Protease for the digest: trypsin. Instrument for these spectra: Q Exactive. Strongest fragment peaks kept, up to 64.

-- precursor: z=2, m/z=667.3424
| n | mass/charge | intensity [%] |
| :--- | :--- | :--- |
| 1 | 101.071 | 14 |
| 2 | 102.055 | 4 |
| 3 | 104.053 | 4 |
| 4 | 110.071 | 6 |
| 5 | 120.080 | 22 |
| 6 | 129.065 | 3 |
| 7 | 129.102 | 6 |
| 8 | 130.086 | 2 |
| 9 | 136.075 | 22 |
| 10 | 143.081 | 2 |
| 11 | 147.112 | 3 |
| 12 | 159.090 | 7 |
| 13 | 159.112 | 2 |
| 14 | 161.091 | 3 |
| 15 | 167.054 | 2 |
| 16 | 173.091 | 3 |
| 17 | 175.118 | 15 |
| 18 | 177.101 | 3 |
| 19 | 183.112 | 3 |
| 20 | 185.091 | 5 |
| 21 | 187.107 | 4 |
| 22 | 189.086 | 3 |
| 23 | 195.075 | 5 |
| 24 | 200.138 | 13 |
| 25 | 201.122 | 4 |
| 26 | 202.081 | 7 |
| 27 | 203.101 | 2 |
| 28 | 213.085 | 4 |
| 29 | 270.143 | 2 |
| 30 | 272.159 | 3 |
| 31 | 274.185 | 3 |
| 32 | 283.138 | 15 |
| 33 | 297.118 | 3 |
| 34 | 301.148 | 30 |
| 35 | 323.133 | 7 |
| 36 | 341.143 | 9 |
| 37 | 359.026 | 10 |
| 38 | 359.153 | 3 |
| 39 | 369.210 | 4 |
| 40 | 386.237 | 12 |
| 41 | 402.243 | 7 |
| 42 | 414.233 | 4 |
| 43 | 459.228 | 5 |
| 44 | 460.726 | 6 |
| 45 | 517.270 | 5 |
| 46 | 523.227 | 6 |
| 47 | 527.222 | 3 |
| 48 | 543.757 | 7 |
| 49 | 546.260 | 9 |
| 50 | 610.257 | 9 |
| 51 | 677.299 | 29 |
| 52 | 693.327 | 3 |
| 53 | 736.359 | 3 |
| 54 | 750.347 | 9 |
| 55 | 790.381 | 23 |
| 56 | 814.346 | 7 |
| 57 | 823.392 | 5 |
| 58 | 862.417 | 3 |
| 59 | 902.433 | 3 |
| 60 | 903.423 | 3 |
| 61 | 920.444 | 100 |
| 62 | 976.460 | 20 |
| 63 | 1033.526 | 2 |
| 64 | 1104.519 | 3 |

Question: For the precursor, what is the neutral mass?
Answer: 1332.670 Da; that is (m/z − 1.00728) times 2.

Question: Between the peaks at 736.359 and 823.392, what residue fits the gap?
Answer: The observed gap, 87.033, agrees with the residue mass of serine (S), 87.032.

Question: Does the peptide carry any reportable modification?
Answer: Modifications to report: none.

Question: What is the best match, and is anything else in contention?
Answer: VSNIPSTMSLER
Reliability: 99%

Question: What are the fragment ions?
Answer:
| m/z | ion |
|---|---|
| 175.118 | y1 |
| 736.359 | y6 |
| 823.392 | y7 |
| 920.444 | y8 |
| 460.726 | y8 2+ |
| 1033.526 | y9 |
| 517.270 | y9 2+ |
| 187.107 | b2 |
| 301.148 | b3 |
| 414.233 | b4 |
| 902.433 | y8-H2O |
| 903.423 | y8-NH3 |
| 283.138 | b3-H2O |
| 159.112 | a2 |
| 386.237 | a4 |
| 102.055 | imm E |
| 104.053 | imm M |
Likely interfering peptide: ETQWIC(+57.02)DQVR, charge 2, m/z 667.81; its peaks: y2 274.185, b3 359.153, y3 402.243, y5 677.299, y6 790.381, y7 976.460, y8 1104.519